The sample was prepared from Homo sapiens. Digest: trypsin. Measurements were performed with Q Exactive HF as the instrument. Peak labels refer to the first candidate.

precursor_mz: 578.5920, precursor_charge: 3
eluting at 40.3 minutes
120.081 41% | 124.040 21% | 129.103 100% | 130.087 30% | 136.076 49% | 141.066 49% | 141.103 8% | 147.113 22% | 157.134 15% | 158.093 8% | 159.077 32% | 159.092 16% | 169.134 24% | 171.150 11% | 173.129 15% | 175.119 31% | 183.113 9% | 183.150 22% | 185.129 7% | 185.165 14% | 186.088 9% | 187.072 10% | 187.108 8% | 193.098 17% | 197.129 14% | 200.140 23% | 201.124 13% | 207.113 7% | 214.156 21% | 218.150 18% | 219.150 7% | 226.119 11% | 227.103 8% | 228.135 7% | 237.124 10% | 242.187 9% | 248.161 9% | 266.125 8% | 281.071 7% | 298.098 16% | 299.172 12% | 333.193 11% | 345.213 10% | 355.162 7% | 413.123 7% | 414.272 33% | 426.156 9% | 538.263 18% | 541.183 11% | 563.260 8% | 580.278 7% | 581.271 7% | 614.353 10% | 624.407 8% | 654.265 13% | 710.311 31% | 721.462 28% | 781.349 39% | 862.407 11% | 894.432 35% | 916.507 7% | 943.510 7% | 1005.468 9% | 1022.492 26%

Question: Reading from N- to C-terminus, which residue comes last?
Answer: It is glutamate (E).

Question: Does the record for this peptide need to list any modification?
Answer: Yes, this peptide has carbamidomethylation on C5 and carbamidomethylation on D10.

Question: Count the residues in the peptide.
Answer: It has 14 residues.

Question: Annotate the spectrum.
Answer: 226.119 (y3 2+), 538.263 (y4), 710.311 (y5), 781.349 (y6), 894.432 (y7), 1022.492 (y8), 580.278 (y9 2+), 187.072 (b2), 1005.468 (y8-NH3), 159.077 (a2), 413.123 (internal-DC[Carbamidomethyl]H), 426.156 (internal-C[Carbamidomethyl]HQ), 541.183 (internal-DC[Carbamidomethyl]HQ), 563.260 (internal-D[Carbamidomethyl]SFR), 120.081 (imm(F))

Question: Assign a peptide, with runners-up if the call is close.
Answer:
1) GELDC[Carbamidomethyl]HQLAD[Carbamidomethyl]SFRE (prob. 0.90)

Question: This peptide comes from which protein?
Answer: Insulin-like growth factor-binding protein 4 (IGFBP4, P22692), residues 245 to 258.